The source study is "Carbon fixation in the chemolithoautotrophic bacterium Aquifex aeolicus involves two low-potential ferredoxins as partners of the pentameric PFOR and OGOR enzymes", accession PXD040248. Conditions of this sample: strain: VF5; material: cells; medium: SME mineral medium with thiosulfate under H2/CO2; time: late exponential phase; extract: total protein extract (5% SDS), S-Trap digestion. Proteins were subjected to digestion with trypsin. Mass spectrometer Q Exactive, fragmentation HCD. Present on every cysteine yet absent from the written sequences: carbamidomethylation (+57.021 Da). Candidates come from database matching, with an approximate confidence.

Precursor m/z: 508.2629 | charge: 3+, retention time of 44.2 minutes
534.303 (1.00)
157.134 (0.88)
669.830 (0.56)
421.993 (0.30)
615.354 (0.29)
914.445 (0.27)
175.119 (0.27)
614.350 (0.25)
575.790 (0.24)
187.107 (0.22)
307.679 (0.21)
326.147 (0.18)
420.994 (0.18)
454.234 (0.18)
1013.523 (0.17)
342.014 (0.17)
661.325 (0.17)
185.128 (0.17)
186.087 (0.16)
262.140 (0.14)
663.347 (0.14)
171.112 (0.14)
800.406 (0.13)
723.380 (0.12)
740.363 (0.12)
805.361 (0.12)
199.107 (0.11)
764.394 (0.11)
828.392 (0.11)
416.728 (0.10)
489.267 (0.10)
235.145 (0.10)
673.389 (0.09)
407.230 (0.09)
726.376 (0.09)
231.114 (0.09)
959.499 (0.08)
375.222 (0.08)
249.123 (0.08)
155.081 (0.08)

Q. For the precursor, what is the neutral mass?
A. 1521.767 Da. Working: subtract the proton mass 1.00728 from the m/z, then multiply by 3.

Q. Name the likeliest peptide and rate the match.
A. AISTHVNHEPYVR (confidence 0.99)

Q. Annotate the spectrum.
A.
m/z 175.119: y1
m/z 534.303: y4
m/z 663.347: y5
m/z 800.406: y6
m/z 914.445: y7
m/z 1013.523: y8
m/z 575.790: y9^2
m/z 669.830: y11^2
m/z 726.376: y12^2
m/z 185.128: b2
m/z 723.380: b7
m/z 661.325: y11-NH3^2
m/z 157.134: a2
m/z 326.147: int STH

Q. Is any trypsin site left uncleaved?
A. No, none.

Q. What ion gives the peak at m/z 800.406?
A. The signal at m/z 800.406 corresponds to y6, namely the last 6 residues (HEPYVR), charge 1+.